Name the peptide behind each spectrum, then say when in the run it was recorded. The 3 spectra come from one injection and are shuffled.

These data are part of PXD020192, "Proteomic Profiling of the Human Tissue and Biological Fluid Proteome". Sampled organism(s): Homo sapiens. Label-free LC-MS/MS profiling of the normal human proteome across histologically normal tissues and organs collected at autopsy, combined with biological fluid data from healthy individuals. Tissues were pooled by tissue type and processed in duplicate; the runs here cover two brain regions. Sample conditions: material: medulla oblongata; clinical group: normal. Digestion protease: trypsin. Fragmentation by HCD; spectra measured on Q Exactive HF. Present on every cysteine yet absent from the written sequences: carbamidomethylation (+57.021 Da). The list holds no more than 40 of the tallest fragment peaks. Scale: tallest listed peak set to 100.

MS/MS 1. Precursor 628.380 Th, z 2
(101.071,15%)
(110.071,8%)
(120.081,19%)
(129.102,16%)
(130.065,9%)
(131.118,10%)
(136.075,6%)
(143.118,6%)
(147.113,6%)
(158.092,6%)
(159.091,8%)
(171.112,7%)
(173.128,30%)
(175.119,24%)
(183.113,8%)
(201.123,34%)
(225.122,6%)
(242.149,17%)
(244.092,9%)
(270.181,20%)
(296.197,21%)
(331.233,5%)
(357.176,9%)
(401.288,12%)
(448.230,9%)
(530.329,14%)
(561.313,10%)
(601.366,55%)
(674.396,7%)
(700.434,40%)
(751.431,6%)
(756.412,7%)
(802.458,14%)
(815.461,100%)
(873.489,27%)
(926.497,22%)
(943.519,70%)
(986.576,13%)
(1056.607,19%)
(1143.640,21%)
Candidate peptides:
1. LGVLAQLIWSR (very strong)
Peak labels: 101.071 immonium Q; 143.118 a2; 158.092 y1-NH3; 159.091 immonium W; 171.112 b2; 175.119 y1; 270.181 b3; 448.230 y3; 561.313 y4; 674.396 y5; 802.458 y6; 873.489 y7; 986.576 y8
RT (min): 90.9

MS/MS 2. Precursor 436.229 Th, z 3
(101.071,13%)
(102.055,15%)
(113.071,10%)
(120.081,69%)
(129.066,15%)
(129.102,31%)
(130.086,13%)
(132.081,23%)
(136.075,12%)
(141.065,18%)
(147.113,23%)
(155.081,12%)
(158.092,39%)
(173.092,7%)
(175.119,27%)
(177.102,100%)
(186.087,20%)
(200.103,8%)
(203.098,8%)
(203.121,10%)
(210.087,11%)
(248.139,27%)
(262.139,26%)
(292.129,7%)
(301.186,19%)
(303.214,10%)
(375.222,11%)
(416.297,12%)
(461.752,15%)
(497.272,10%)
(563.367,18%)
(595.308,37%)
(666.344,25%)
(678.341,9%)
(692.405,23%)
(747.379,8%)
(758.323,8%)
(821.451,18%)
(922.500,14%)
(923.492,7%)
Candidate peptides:
1. NAGAATEEFIKR (very strong)
Peak labels: 102.055 immonium E; 120.081 immonium F; 158.092 a2; 175.119 y1; 186.087 b2; 200.103 int(AGA); 303.214 y2; 416.297 y3; 461.752 y7(2+); 497.272 y8(2+); 563.367 y4; 692.405 y5; 821.451 y6; 922.500 y7
RT (min): 32.3

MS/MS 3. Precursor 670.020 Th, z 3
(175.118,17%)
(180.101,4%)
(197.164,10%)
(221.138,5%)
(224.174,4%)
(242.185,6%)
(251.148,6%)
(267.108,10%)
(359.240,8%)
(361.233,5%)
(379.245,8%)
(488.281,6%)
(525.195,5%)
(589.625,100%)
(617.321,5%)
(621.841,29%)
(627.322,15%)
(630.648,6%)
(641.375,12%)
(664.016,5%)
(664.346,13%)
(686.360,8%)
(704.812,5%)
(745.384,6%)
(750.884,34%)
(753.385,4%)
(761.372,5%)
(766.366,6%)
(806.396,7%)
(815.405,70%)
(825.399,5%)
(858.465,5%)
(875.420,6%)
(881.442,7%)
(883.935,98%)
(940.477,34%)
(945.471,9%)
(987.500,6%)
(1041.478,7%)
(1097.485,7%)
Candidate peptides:
1. KIHEEEVRELQEQ(deam)LAR (very strong)
Peak labels: 175.118 y1; 224.174 b2-H2O; 242.185 b2; 251.148 int(IH); 267.108 int(HE); 359.240 y3; 361.233 b3-H2O; 379.245 b3; 488.281 y4; 525.195 int(HEEE); 589.625 y14(3+); 617.321 y5; 621.841 y10(2+); 627.322 y15(3+); 664.016 parent-H2O(3+); 664.346 parent-NH3(3+); 686.360 y11(2+); 745.384 y6; 750.884 y12(2+); 766.366 b6; 806.396 y13-H2O(2+); 815.405 y13(2+); 825.399 b13(2+); 858.465 y7; 875.420 y14-NH3(2+); 883.935 y14(2+); 940.477 y15(2+); 987.500 y8
RT (min): 47.8